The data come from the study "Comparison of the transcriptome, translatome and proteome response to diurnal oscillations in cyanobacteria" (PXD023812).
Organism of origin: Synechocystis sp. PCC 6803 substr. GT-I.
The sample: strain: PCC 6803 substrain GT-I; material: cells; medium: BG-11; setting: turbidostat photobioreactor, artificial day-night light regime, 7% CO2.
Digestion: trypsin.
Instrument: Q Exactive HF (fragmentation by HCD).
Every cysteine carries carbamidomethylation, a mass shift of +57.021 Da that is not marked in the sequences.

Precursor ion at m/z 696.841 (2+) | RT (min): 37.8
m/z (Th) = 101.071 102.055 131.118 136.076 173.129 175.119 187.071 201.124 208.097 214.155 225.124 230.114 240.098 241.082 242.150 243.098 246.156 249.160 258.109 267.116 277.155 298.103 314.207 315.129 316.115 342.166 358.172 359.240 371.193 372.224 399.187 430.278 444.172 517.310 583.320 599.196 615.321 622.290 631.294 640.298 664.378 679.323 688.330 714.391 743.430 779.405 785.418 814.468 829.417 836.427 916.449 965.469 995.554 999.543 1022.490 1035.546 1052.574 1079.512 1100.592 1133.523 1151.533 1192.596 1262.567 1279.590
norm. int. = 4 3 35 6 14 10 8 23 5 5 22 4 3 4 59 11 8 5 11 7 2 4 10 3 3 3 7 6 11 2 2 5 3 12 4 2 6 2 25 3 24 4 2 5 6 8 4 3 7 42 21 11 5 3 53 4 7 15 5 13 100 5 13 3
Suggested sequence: IQEGEGDFSALAR [99%]
Modified residues: none | Explained intensity: 66% | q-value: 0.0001 | Protein's organism: Synechocystis sp. | Observed mass: 1391.667 Da
Interpreted peaks: 101.07 imm. Q, 102.06 imm. E, 175.12 y1, 187.07 int EG, 214.16 a2, 225.12 b2-17, 230.11 int QE-28, 240.10 int QE-18, 242.15 b2, 246.16 y2, 258.11 int QE, 298.10 int EGE-18, 315.13 int QEG, 316.12 int EGE, 359.24 y3, 371.19 b3, 430.28 y4, 444.17 int QEGE, 517.31 y5, 631.29 y12-18^2+, 640.30 y12^2+, 664.38 y6, 688.33 precursor-17^2+, 779.41 y7, 836.43 y8, 965.47 y9, 1022.49 y10, 1133.52 y11-18, 1151.53 y11, 1262.57 y12-17, 1279.59 y12